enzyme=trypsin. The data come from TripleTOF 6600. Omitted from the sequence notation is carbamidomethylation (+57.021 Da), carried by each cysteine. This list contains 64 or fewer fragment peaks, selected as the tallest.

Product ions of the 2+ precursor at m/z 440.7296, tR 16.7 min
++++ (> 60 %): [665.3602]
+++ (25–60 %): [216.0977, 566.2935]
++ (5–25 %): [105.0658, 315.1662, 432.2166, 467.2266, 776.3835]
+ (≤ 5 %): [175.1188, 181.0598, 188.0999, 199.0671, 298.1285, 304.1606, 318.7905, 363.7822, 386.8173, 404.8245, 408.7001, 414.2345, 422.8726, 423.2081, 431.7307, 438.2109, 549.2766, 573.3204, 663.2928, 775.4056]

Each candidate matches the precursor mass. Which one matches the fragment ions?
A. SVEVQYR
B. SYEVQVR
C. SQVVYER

C

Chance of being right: 99%
Ion assignments: 665.3602 (y5); 216.0977 (b2); 566.2935 (y4); 467.2266 (y3); 315.1662 (b3); 432.2166 (prec-NH3^2); 414.2345 (b4); 304.1606 (y2); 775.4056 (y6-H2O); 175.1188 (y1); 188.0999 (a2)